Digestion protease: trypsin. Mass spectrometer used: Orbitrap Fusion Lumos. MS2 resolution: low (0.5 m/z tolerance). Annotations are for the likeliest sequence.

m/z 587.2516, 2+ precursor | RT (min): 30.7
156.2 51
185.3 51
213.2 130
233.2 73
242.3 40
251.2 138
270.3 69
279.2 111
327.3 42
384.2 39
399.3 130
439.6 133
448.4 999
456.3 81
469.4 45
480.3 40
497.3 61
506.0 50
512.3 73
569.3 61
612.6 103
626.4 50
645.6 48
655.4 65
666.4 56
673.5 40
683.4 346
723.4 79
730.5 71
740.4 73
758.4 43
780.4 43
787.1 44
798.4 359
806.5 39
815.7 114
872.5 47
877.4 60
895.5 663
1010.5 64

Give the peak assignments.
156.2 -> y(1), 213.2 -> y(2), 251.2 -> a(2), 279.2 -> b(2), 399.3 -> y(3), 448.4 -> y(8)^2, 506.0 -> y(9)^2, 512.3 -> y(4), 626.4 -> y(5), 666.4 -> y(6)-NH3, 683.4 -> y(6), 758.4 -> b(7)-NH3, 780.4 -> y(7)-H2O, 798.4 -> y(7), 877.4 -> y(8)-H2O, 895.5 -> y(8), 1010.5 -> y(9)

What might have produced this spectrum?
YDPDGNLWGH (confident, 99%)

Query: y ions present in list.
y1, y2, y3, y4, y5, y6, y7, y8 and y9.